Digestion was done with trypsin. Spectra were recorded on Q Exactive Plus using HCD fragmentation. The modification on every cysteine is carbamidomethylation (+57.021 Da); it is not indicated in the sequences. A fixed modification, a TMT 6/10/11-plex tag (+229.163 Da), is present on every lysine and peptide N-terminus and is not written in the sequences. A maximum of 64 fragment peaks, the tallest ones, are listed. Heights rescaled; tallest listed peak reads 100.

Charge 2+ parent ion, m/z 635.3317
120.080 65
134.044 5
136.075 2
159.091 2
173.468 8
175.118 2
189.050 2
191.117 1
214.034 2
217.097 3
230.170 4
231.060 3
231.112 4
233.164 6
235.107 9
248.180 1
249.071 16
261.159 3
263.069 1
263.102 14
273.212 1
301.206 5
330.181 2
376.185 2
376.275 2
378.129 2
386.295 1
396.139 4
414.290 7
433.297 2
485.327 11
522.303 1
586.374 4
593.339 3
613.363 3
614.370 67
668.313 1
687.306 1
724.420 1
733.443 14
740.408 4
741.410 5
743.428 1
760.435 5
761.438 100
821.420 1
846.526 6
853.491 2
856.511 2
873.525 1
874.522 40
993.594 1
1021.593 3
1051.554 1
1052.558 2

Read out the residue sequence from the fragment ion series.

The precursor ion (m/z 635.3317, charge 2+) has a neutral mass of 1268.649 Da.

y ladder as read from the C-terminus, with water plus a proton (19.018) as the base:
y1 134.044: +115.026 = D
y2 249.071: +115.027 = D
y3 396.139: +147.068 = F
Final y -> MH+: 873.52 = an unresolved gap

b series from the N-terminal end, starting value H+ (1.007):
b1 301.206: +300.199 = A with the terminal +229.16
b2 414.290: +113.084 = L/I
b3 485.327: +71.037 = A
b4 614.370: +129.043 = E
b5 761.438: +147.068 = F
b6 874.522: +113.084 = L/I
b7 1021.593: +147.071 = F
Going from the last b ion to the whole peptide (MH+ minus water): 230.05 = a mass that would fit D + D

matched_peptide = ALAEFLFDD; calculated_mass = 1268.649 Da. Note that the steps do not separate L from I.

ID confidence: high
Fragment ions:
- y(1), 134.044
- y(2), 249.071
- y(3), 396.139
- b(1), 301.206
- b(2), 414.290
- b(3), 485.327
- b(4), 614.370
- b(5), 761.438
- b(6), 874.522
- b(7), 1021.593
- y(2)-H2O, 231.060
- y(3)-H2O, 378.129
- b(5)-H2O, 743.428
- b(6)-H2O, 856.511
- a(1), 273.212
- a(2), 386.295
- a(4), 586.374
- a(5), 733.443
- a(6), 846.526
- a(7), 993.594
- internal FL-CO, 233.164
- internal FD-CO, 235.107
- internal FL, 261.159
- internal FD, 263.102
- internal LFD, 376.185
- immonium F, 120.080
- whole tag, 230.170